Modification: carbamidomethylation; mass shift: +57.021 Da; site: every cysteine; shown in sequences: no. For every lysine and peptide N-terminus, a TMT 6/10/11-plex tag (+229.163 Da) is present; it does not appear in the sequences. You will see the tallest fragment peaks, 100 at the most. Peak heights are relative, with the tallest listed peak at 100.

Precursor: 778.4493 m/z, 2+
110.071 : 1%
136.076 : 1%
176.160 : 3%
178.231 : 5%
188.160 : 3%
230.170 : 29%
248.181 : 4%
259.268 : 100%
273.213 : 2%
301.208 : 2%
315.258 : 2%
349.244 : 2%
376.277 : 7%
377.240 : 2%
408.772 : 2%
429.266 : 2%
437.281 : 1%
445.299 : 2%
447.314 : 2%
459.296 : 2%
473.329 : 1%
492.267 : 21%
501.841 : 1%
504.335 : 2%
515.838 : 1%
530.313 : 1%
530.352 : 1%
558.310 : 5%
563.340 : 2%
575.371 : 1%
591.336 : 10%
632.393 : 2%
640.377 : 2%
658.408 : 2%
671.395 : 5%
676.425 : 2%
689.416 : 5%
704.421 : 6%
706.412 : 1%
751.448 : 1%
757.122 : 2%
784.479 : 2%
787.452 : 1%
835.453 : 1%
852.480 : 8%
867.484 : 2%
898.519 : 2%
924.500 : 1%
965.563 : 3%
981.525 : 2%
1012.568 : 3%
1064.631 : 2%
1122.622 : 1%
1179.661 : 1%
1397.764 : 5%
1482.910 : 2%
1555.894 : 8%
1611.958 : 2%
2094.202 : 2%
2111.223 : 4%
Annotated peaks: 376.277 -> y1; 504.335 -> y2; 575.371 -> y3; 632.393 -> y4; 689.416 -> y5; 852.480 -> y6; 965.563 -> y7; 1064.631 -> y8; 1179.661 -> y9; 377.240 -> b1; 492.267 -> b2; 591.336 -> b3; 704.421 -> b4; 867.484 -> b5; 924.500 -> b6; 981.525 -> b7; 835.453 -> y6-NH3; 349.244 -> a1; 563.340 -> a3; 676.425 -> a4; 1555.894 -> prec; 136.076 -> imm(Y); 230.170 -> tag ion
Best candidate: FDVIYGGAQK (prob. 99%)
PTMs: only the fixed ones
Molecular formula: C67[13C]8H116N14[15N]2O19
Theoretical neutral mass: 1554.8812 Da
Error: +1.8 ppm
Intensity explained: 40%
Backbone bonds with an ion: 9 of 9
Neutral mass: 1554.884 Da

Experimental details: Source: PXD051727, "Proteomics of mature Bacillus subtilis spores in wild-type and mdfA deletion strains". Species: Bacillus subtilis PY79. Sample details: strain: PY79; material: mature spores; extract: high pH reversed-phase peptide fraction; fraction: 6. Protease used: trypsin. Acquired on Orbitrap Fusion.